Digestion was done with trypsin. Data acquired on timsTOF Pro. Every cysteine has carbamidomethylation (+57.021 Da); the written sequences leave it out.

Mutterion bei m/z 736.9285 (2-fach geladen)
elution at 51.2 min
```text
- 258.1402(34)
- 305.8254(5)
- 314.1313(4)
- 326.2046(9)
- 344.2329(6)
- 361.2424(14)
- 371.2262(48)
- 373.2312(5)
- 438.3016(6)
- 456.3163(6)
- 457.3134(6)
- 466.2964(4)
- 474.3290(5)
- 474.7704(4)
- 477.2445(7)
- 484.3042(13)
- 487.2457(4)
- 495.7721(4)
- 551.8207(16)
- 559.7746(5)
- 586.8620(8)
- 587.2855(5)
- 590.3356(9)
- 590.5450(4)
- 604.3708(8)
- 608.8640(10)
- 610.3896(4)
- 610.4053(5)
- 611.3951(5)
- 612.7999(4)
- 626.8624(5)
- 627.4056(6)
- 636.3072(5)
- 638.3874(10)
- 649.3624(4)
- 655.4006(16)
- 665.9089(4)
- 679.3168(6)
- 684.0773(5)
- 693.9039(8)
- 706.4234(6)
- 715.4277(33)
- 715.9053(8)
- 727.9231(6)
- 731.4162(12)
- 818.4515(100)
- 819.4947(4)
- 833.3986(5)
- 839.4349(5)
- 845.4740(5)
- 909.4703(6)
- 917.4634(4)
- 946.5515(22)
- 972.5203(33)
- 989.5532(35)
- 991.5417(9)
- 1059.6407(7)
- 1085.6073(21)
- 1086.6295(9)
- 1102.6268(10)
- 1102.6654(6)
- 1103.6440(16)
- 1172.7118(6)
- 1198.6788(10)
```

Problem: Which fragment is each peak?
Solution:
361.2424: y3 +LTK
474.3290: y4 +L
731.4162: y6 +QE
818.4515: y7 +S
989.5532: y8 +K(+43.01)
1102.6654: y9 +L
551.8207: y9(2+)
258.1402: b3 +SGL
371.2262: b4 +L
484.3042: b5 +L
655.4006: b6 +K(+43.01)
456.3163: y4-H2O
972.5203: y8-NH3
1085.6073: y9-NH3
1198.6788: y10-NH3
466.2964: b5-H2O
638.3874: b6-NH3
727.9231: prec-H2O(2+)

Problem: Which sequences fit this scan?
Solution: SGLLLK(+43.01)SQELLTK (confidence 90%)

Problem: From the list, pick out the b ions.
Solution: b3, b4, b5 and b6.

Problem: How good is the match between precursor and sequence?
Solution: -12.6 ppm, based on a calculated m/z of 736.9378.

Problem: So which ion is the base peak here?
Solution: You are looking at y7 at m/z 818.4515, which corresponds to the last 7 residues (SQELLTK), charge 1+.